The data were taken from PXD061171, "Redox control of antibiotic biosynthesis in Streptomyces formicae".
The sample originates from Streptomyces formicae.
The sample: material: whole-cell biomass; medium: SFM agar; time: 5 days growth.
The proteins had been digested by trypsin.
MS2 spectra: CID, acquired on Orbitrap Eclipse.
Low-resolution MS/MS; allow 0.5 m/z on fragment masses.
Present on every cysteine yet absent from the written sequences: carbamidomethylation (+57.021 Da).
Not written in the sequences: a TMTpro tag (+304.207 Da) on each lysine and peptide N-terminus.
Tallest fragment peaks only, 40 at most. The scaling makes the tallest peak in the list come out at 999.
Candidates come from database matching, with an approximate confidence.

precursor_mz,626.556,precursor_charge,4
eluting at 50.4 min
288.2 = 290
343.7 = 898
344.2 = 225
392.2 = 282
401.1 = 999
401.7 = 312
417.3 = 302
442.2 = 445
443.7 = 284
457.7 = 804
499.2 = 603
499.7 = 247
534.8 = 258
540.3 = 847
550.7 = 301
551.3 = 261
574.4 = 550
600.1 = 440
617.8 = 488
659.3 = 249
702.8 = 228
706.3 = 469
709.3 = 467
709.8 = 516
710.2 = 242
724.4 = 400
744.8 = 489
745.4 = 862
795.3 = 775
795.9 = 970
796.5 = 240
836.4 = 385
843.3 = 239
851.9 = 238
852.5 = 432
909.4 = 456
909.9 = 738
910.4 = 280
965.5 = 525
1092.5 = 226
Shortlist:
  HEN[Deamidated]DITATTDVSAHPEFASR 80%
Precursor neutral mass: 2502.195 Da
Fragment assignments: {"b3^2": 343.7, "b4^2": 401.1, "b1": 442.2, "b5^2 or y8^2": 457.7, "y10^2": 550.7, "b10^2": 702.8, "y6": 706.3, "y13^2": 709.8, "y14^2": 744.8, "y15^2 or b12^2": 795.3, "y7": 843.3, "y16^2": 851.9, "y17^2": 909.9}